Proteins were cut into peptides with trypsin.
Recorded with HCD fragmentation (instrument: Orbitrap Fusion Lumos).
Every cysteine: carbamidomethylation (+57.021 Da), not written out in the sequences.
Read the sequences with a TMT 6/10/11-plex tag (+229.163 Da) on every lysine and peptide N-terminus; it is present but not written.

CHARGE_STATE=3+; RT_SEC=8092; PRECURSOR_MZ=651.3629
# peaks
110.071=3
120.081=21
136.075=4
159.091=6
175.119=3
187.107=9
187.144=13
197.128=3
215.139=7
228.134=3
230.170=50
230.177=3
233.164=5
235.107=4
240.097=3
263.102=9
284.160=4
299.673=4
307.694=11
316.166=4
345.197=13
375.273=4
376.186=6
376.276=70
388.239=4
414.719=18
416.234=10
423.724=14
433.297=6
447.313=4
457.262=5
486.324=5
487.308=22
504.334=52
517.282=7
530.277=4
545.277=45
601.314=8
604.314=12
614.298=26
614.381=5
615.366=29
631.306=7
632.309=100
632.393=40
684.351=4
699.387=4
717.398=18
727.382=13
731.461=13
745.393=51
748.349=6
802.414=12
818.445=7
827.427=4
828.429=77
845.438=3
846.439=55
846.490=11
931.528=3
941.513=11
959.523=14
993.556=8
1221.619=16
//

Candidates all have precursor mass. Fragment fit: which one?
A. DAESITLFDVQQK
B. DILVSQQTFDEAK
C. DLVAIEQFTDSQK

Which one? A, DAESITLFDVQQK.

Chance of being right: 99%
Peak assignments: 120.08 is Imm-F; 187.14 is IT-CO internal; 197.13 is IT-H2O internal; 215.14 is IT internal; 228.13 is VQ internal; 230.17 is cleaved tag; 235.11 is FD-CO internal; 263.10 is FD internal; 345.20 is b1; 376.19 is LFD internal; 376.28 is y1; 388.24 is a2; 416.23 is b2; 486.32 is y2-H2O; 487.31 is y2-NH3; 504.33 is y2; 517.28 is a3; 545.28 is b3; 604.31 is a4; 614.30 is b4-H2O; 614.38 is y3-H2O; 615.37 is y3-NH3; 632.31 is b4; 632.39 is y3; 717.40 is a5; 727.38 is b5-H2O; 731.46 is y4; 745.39 is b5; 818.45 is a6; 828.43 is b6-H2O; 846.44 is b6; 846.49 is y5; 931.53 is a7; 941.51 is b7-H2O; 959.52 is b7; 993.56 is y6; 1221.62 is b9